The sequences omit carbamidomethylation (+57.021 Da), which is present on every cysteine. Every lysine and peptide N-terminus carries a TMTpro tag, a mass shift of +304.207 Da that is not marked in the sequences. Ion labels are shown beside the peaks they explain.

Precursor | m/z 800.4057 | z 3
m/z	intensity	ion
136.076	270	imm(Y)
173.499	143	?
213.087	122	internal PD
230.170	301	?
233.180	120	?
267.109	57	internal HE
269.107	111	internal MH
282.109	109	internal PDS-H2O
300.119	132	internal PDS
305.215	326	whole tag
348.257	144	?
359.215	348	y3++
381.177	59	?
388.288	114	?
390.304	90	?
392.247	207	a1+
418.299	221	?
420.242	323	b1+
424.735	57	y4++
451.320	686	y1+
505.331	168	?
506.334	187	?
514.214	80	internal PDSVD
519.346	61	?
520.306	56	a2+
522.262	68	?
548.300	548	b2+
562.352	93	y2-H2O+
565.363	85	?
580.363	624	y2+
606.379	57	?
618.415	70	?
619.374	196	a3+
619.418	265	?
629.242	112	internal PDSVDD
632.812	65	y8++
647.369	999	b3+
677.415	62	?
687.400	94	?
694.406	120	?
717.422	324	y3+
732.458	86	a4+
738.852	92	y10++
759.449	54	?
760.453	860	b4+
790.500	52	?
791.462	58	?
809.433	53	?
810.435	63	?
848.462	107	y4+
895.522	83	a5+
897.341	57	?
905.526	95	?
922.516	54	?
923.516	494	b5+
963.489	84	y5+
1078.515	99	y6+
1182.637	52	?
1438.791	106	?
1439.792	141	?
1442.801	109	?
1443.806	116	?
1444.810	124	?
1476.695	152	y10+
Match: DQVIYPDSVDDMHEK
Conf.: 99%
Mods: only the fixed ones
Elemental formula: C92[13C]14H165N21[15N]4O35S
Calculated mass: 2398.1972 Da
Share of listed intensity explained: 69%
Cleavages seen: 12 of 14
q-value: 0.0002
Source protein: ATP-binding cassette sub-family D member 2 (Abcd2, Q9QY44)
Residues: 560-574
Species: Rattus norvegicus
Precursor neutral mass: 2398.195 Da

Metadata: The biological material was derived from Rattus norvegicus. Conditions of this sample: material: whole brain. Enzymatic digestion was performed using trypsin. MS2 spectra: HCD, acquired on Orbitrap Fusion.